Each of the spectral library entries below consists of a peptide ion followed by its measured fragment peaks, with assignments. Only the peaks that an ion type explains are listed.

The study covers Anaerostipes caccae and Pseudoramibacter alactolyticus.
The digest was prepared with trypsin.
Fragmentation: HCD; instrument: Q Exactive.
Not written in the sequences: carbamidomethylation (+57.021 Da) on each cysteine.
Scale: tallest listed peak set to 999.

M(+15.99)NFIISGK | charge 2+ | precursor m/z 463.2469
	(84.0812 350) <imm K-NH3>
	(86.0970 999) <imm L/I>
	(87.0559 98) <imm N>
	(101.1076 55) <imm K>
	(104.0532 237) <imm M>
	(120.0808 243) <imm F>
	(129.1023 414) <y1-H2O>
	(130.0864 206) <y1-NH3>
	(147.1128 299) <y1>
	(186.1226 75) <y2-H2O>
	(198.0882 66) <b2-CH4SO>
	(204.1344 300) <y2>
	(227.1756 52) <II internal>
	(261.1602 83) <FI internal>
	(262.0851 184) <b2>
	(291.1663 627) <y3>
	(345.1559 61) <b3-CH4SO>
	(375.2043 45) <NFI internal>
	(404.2493 402) <y4>
	(409.1563 185) <b3>
	(454.7292 74) <precursor-NH3^2>
	(517.3345 269) <y5>
	(664.3982 145) <y6>
Probability correct: 0.99